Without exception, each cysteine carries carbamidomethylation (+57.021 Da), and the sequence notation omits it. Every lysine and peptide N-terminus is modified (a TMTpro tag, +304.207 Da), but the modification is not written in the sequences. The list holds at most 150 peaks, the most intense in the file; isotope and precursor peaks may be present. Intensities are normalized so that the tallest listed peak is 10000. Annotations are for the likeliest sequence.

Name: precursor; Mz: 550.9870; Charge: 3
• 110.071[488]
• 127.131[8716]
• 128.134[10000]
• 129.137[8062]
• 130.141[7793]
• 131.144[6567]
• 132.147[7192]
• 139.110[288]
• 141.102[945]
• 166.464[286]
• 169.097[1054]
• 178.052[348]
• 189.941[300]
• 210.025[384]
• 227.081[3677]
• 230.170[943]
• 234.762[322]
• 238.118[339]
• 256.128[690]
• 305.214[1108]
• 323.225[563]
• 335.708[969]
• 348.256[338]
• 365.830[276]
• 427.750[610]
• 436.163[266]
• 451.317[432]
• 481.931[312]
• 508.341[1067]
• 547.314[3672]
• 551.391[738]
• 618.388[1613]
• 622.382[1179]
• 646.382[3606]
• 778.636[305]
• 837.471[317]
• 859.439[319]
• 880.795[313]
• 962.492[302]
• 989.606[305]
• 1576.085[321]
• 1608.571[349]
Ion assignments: 128.134 is reporter ion, 127.131 is reporter ion, 129.137 is reporter ion, 130.141 is reporter ion, 132.147 is reporter ion, 131.144 is reporter ion, 547.314 is b3, 646.382 is b4, 618.388 is a4, 622.382 is y3, 305.214 is tag ion, 508.341 is y2, 256.128 is int. PAS, 451.317 is y1, 238.118 is int. PAS-18, 348.256 is a1, 837.471 is y5
Peptide candidates:
  ANGVPASQNGK	99%
Modifications: only the fixed ones
Molecular formula: C58[13C]14H121N17[15N]4O22
Theoretical neutral mass: 1649.9346 Da
Mass error: +2.8 ppm
Intensity explained: 81%
Species: Rattus norvegicus
Stretches of unproven order: A1-G3, P5-A6, S7-Q8

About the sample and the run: Biological source: Rattus norvegicus. Experimental condition: material: primary neurons. The proteins had been digested by trypsin. Instrument for these spectra: Orbitrap Exploris 480. Multiply charged fragments may be listed at their singly charged m/z, since the data were charge-deconvoluted.